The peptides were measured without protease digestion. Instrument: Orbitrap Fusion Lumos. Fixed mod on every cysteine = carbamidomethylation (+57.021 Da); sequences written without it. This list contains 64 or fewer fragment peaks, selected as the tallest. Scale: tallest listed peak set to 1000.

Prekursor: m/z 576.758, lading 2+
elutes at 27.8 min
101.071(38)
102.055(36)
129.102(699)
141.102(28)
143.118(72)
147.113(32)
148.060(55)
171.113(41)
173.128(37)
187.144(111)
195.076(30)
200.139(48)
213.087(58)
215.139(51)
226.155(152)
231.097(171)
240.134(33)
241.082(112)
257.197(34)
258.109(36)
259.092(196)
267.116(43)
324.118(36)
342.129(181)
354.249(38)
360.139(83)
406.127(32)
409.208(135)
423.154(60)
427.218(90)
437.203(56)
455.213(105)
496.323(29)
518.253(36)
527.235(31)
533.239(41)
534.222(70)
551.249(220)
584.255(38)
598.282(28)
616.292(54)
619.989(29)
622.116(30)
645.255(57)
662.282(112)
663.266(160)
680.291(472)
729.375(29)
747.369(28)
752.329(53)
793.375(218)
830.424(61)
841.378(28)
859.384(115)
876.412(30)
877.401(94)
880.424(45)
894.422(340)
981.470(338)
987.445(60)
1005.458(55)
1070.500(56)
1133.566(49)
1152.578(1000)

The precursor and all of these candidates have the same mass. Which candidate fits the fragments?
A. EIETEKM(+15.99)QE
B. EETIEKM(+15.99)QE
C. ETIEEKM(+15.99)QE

B, namely EETIEKM(+15.99)QE.

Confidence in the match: 99%
Assignments: y5 = 680.291, y7 = 894.422, y4 = 551.249, y6 = 793.375, b2 = 259.092, b3-H2O = 342.129, a2 = 231.097, y5-NH3 = 663.266, b7-H2O = 859.384, b2-H2O = 241.082, y5-H2O = 662.282, int(TI-CO) = 187.144, b4-H2O = 455.213, b7 = 877.401, b3 = 360.139, y4-NH3 = 534.222, y7-CH4SO = 830.424, y3 = 423.154, b8-H2O = 987.445, b8 = 1005.458, y1 = 148.060, y5-CH4SO = 616.292, int(TI) = 215.139, y4-H2O = 533.239, b5-H2O = 584.255, immonium Q = 101.071, a1 = 102.055, y2-H2O = 258.109, y3-NH3 = 406.127, y7-H2O = 876.412, y6-CH4SO = 729.375